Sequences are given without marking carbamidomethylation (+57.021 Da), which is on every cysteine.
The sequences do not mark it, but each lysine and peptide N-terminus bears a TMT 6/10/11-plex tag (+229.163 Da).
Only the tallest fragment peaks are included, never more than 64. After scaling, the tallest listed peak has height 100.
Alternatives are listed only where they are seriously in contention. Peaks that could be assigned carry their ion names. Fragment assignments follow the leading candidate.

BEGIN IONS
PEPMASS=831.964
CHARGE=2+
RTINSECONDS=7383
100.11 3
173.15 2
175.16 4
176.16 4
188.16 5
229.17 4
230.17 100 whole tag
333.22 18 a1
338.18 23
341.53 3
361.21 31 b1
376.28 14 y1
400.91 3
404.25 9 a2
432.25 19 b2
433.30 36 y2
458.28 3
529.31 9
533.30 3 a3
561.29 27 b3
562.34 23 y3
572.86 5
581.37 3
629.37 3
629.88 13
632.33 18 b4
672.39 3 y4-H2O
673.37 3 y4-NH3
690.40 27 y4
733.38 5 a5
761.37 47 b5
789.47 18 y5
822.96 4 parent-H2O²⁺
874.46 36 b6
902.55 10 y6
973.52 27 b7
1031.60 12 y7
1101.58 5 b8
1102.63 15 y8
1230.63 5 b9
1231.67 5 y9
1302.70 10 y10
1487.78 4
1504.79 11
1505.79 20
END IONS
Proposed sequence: MAEAELVQEGK
Estimated confidence: secure, 99%
Next best: none close
Formula: C66[13C]8H125N15[15N]2O23S; Theoretical neutral mass: 1661.9064 Da; Explained intensity: 81%; Backbone bonds with an ion: 10 of 10; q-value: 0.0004

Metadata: Proteins were cut into peptides with trypsin. Recorded on Q Exactive HF.